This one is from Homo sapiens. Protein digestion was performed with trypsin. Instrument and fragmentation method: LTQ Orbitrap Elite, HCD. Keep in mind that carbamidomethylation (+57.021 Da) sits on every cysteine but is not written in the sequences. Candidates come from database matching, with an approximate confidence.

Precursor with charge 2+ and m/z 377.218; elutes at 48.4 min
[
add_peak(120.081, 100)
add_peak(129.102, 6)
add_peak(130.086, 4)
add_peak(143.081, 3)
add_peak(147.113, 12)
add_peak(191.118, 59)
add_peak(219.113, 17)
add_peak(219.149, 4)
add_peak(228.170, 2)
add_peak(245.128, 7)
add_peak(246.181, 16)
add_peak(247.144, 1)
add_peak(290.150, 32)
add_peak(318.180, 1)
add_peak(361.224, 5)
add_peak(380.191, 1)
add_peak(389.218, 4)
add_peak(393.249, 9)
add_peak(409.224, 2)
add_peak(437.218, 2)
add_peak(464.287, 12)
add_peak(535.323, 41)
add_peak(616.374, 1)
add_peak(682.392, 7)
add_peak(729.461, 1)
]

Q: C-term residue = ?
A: Lysine, written K.

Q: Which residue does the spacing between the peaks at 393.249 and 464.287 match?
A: The residue matching the gap of 71.038 is alanine (A), residue mass 71.037.

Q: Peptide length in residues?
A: 7 residues in total.

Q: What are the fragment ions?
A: 120.081 is immonium F; 129.102 is y1-H2O; 130.086 is y1-NH3; 143.081 is internal-AA; 147.113 is y1; 191.118 is a2; 219.113 is b2; 219.149 is internal-FV-CO; 228.170 is y2-H2O; 246.181 is y2; 247.144 is internal-FV; 290.150 is b3; 318.180 is internal-AFV; 389.218 is internal-AAFV; 393.249 is y3; 437.218 is internal-FAAF; 464.287 is y4; 535.323 is y5; 682.392 is y6

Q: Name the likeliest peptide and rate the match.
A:
* AFAAFVK: 0.99

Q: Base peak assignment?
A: m/z 120.081 corresponds to immonium F, i.e. the immonium ion of phenylalanine.

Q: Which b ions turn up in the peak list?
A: b2 and b3.

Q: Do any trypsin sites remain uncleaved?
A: Count: 0.

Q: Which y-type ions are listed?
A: y1, y2, y3, y4, y5 and y6.